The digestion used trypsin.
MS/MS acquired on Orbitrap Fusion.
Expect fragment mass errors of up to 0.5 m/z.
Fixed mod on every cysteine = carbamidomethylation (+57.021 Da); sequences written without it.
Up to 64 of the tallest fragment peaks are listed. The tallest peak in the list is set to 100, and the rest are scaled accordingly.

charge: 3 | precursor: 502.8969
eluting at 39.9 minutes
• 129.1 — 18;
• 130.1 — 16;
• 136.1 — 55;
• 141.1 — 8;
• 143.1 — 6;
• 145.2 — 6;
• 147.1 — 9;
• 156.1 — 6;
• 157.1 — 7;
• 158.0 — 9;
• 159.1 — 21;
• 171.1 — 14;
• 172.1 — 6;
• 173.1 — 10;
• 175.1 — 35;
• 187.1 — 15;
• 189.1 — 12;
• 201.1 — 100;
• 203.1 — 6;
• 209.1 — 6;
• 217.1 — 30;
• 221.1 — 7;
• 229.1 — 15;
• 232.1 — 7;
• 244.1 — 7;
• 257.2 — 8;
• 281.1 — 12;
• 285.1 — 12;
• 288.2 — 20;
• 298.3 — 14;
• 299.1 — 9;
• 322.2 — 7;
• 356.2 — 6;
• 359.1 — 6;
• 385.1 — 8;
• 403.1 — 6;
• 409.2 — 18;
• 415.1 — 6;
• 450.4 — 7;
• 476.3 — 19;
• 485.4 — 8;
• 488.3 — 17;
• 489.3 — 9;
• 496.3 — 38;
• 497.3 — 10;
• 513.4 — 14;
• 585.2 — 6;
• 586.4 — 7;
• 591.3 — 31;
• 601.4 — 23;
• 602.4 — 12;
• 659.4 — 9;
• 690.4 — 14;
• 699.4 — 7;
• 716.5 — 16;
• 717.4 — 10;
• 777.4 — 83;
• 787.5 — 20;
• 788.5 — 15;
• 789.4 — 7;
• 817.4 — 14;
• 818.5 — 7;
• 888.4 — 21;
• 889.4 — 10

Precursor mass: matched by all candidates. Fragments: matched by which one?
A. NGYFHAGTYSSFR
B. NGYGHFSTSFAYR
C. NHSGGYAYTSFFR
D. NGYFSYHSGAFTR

Which one? A, NGYFHAGTYSSFR. Matched b and y ions: 11 for A, 8 for B, 4 for C and 4 for D.

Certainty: 0.98
Ion assignments:
Y immonium	136.1
y1-H2O	157.1
y1	175.1
y2	322.2
y3	409.2
y4	496.3
y4 M+1	497.3
y9++	513.4
y5	659.4
b6	690.4
y7	817.4
y7 M+1	818.5
y8	888.4
y8 M+1	889.4